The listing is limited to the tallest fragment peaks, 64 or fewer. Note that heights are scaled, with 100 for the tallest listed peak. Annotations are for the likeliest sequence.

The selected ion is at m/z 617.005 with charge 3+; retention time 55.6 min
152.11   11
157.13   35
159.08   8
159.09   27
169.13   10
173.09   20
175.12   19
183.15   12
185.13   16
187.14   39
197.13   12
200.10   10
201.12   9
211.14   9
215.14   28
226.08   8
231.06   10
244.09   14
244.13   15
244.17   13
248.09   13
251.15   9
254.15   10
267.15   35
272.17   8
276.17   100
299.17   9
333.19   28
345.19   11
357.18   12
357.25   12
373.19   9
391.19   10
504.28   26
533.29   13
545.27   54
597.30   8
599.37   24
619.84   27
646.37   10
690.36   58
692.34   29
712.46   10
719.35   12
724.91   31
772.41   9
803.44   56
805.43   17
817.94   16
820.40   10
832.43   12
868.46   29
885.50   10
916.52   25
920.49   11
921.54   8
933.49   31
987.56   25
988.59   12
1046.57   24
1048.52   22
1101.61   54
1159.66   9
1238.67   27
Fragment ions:
internal AI-CO	157.13
internal TG	159.08
immonium W	159.09
y1	175.12
internal PL-CO	183.15
internal AI	185.13
a2	187.14
b2-H2O	197.13
internal PL	211.14
b2	215.14
y4-NH3++	244.13
a3	244.17
internal LH	251.15
b3-H2O	254.15
y2	276.17
internal NAI	299.17
y3	391.19
y4	504.28
internal PLHNA	533.29
y10++	619.84
internal PLHNAI	646.37
y5	690.36
y12++	724.91
y6	803.44
y14++	817.94
y15++	868.46
y7	916.52
b9	933.49
y8	987.56
b10	1046.57
y9	1101.61
b11	1159.66
y10	1238.67
Candidate peptides:
- ITGEPLHNAIIWLDTR 99%
Mods: none
Elemental formula: C84H133N23O24
Bond coverage: 13 of 15
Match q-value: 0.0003
Measured neutral mass: 1847.993 Da

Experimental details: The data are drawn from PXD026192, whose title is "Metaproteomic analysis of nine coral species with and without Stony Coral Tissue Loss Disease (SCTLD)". Sample conditions: organism: Dichocoenia stokesii; material: coral nubbin (tissue with skeleton). Proteolysis was carried out with trypsin. Spectrometer: Orbitrap Fusion Lumos.